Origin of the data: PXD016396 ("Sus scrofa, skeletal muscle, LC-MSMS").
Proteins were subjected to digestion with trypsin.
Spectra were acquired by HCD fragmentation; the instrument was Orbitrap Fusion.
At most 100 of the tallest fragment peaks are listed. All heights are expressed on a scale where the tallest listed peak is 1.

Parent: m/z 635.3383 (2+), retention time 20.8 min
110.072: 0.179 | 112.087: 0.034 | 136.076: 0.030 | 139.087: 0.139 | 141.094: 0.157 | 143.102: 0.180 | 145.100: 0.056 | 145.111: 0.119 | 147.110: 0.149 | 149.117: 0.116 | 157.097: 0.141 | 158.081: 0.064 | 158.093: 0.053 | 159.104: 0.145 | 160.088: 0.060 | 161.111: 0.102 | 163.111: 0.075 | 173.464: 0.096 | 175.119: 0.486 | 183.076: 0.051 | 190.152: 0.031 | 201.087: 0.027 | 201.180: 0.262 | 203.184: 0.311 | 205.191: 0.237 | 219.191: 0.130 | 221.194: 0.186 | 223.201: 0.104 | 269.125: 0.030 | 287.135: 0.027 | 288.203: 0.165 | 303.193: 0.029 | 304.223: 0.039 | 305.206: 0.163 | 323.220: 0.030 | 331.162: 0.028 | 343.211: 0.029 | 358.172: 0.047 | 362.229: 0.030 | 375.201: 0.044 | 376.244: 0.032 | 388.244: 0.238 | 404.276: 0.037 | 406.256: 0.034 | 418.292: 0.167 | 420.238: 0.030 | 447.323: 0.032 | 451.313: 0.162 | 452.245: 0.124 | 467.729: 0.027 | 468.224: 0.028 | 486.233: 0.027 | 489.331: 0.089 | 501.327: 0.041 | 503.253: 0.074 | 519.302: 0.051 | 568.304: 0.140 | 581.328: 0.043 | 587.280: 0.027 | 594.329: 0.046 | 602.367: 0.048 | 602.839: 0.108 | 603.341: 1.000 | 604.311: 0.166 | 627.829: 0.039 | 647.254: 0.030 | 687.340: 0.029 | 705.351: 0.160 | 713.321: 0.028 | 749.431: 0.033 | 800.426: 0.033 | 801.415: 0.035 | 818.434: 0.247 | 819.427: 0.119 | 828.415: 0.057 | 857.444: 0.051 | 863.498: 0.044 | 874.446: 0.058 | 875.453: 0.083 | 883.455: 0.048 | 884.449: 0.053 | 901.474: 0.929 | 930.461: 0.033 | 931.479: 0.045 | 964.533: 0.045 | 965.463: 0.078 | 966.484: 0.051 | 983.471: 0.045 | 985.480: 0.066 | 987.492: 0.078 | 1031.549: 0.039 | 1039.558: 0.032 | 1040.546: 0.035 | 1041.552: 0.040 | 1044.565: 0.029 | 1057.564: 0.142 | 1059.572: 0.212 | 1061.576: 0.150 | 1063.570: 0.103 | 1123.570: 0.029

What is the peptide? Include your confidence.
[iTRAQ8plex]-M[Oxidation]LTTQAER
Match confidence: 99%

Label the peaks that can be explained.
603.341 is p-CH4SO²⁺, 175.119 is y1, 818.434 is y7, 604.311 is y5, 705.351 is y6, 452.245 is b1, 503.253 is y4, 158.093 is y1-NH3, 358.172 is y3-NH3, 375.201 is y3, 801.415 is y7-NH3, 112.087 is imm R-NH3, 800.426 is y7-H2O, 749.431 is b4-H2O, 687.340 is y6-H2O, 287.135 is y2-NH3, 486.233 is y4-NH3, 587.280 is y5-NH3

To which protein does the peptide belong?
MYL2 (MYL2, Q8MHY0), residues 122 to 129; it is shared, with other genes numbering 1.

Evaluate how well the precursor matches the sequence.
Expected m/z 635.3423; deviation -6.4 ppm.